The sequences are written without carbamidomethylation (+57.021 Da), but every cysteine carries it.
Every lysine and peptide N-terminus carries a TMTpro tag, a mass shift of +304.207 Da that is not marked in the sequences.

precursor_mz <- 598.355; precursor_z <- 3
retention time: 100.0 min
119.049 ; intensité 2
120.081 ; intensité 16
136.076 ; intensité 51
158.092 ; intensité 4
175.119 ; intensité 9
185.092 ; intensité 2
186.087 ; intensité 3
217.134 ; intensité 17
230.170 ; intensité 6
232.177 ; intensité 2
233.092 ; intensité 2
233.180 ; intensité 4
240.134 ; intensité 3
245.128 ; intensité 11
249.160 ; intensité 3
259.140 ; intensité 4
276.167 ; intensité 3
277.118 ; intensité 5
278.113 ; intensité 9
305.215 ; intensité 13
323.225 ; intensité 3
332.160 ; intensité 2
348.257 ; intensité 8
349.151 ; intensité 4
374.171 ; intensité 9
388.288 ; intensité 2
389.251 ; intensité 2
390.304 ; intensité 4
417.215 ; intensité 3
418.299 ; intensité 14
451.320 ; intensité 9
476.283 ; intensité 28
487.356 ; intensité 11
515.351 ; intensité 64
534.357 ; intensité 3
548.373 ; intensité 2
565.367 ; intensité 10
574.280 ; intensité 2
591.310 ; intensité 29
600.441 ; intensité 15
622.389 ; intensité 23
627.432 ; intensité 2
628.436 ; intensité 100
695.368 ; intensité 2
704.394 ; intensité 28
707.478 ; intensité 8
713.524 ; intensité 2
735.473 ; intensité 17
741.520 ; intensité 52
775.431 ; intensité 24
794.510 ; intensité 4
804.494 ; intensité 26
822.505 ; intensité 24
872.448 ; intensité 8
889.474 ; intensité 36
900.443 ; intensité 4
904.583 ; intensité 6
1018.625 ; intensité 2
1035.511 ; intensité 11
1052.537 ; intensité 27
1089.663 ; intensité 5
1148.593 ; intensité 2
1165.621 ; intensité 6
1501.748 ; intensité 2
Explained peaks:
136.076  imm(Y)
158.092  y1-NH3
175.119  y1
186.087  internal-NA
259.140  y2-NH3
276.167  y2
278.113  internal-YN
305.215  tag ion
349.151  internal-YNA
389.251  y3
476.283  y4
487.356  a2
515.351  b2
574.280  y5-NH3
591.310  y5
600.441  a3
628.436  b3
704.394  y6
713.524  a4
741.520  b4
775.431  y7
872.448  y8-NH3
889.474  y8
904.583  b5
1018.625  b6
1035.511  y9-NH3
1052.537  y9
1089.663  b7
1148.593  y10-NH3
1165.621  y10
Top hit: PLIIYNAIDSLTR
Confidence: high
Modifications: only the fixed ones | Monoisotopic mass: 1792.0419 Da | Explained intensity: 68% | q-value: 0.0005 | Source protein: Guanine nucleotide-binding protein G(z) subunit alpha (Gnaz, P19627) | Species: Rattus norvegicus | Precursor neutral mass: 1792.043 Da

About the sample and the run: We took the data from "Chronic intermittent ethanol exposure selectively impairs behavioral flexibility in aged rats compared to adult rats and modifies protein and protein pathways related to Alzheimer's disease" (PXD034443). The sample derives from Rattus norvegicus. Sample details: material: hippocampus; time: aged (70 weeks old at start); tmt mix: ethanol gavage and water gavage rats; fraction: 3. The sample was digested using trypsin. The peptides were measured on Q Exactive HF.